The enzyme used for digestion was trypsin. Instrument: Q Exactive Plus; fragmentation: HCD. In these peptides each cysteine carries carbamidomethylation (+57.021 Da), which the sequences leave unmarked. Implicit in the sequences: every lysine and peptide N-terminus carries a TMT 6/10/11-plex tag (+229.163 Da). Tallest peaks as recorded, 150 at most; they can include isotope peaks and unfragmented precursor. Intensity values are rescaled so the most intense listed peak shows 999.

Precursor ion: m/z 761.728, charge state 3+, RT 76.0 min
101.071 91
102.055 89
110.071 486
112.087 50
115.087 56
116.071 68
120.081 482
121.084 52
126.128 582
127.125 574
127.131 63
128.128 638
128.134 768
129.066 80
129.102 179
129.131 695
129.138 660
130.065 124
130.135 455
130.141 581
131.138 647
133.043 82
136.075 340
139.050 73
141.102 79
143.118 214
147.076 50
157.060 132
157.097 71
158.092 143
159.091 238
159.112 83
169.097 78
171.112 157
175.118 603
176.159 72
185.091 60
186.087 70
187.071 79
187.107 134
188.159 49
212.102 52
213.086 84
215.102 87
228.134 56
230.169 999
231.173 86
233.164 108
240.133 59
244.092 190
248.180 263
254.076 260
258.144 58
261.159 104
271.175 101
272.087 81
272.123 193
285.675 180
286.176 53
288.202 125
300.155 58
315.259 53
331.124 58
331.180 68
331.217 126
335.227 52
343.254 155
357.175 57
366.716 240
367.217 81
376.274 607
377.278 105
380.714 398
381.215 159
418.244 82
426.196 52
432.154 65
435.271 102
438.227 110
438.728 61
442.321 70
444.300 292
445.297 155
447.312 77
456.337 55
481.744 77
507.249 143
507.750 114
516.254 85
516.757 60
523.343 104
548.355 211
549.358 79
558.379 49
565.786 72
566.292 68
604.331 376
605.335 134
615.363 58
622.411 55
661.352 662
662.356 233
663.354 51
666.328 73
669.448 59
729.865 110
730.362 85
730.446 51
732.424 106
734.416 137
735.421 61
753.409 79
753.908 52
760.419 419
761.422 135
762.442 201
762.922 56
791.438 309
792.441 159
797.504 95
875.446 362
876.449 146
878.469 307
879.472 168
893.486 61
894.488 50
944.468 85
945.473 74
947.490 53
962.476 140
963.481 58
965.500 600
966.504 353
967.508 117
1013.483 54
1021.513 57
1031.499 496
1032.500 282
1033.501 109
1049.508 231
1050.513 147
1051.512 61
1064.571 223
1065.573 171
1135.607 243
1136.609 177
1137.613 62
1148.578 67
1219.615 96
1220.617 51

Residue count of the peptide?
20 amino acid residues.

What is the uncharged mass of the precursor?
Evaluating 3 × (m/z − 1.00728) gives 2282.162 Da.

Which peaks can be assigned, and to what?
y1 = 175.118, y2 = 288.202, y3 = 435.271, y4 = 548.355, y6 = 734.416, y7 = 791.438, y8 = 878.469, y9 = 965.500, y10 = 1064.571, y11 = 1135.607, b1 = 331.217, b2 = 444.300, b3 = 604.331, b4 = 661.352, b6 = 875.446, b7 = 962.476, b8 = 1049.508, b9 = 1148.578, b10 = 1219.615, y1-NH3 = 158.092, y2-NH3 = 271.175, y3-NH3 = 418.244, y9-H2O = 947.490, b7-H2O = 944.468, b8-H2O = 1031.499, a8 = 1021.513, internal GV-CO = 129.102, internal VA-CO = 143.118, internal GV = 157.097, internal SV-CO = 159.112, internal SV-H2O = 169.097, internal VA = 171.112, internal GE = 187.071, internal SV = 187.107, internal VD = 215.102, internal LF-CO = 233.164, internal SVA-H2O = 240.133, internal GGE = 244.092, internal SVA = 258.144, internal LF = 261.159, internal GVD = 272.123, internal GEL = 300.155, internal SGGE = 331.124, internal GGEL = 357.175, internal CGVD = 432.154, imm(E) = 102.055, imm(R-NH3) = 112.087, imm(F) = 120.081, imm(C(cam)) = 133.043, cleaved tag = 230.169, reporter = 126.128, reporter = 127.125, reporter = 127.131, reporter = 128.128, reporter = 128.134, reporter = 129.131, reporter = 129.138, reporter = 130.135, reporter = 130.141, reporter = 131.138, imm(F) isotope = 121.084, cleaved tag isotope = 231.173, y4 isotope = 549.358, b3 isotope = 605.335, b4 isotope = 662.356, b4 2nd isotope = 663.354, y6 isotope = 735.421, y7 isotope = 792.441, b6 isotope = 876.449, y8 isotope = 879.472, b7-H2O isotope = 945.473, b7 isotope = 963.481, y9 isotope = 966.504, y9 2nd isotope = 967.508, b8-H2O isotope = 1032.500, b8-H2O 2nd isotope = 1033.501, b8 isotope = 1050.513, b8 2nd isotope = 1051.512, y10 isotope = 1065.573, y11 isotope = 1136.609, y11 2nd isotope = 1137.613, b10 isotope = 1220.617

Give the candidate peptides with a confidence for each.
TLCGVDSSVAVSSGGELFLR
Confidence in the match: 0.99

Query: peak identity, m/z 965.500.
It is y9 at m/z 965.500: the last 9 residues (SSGGELFLR), charge 1+.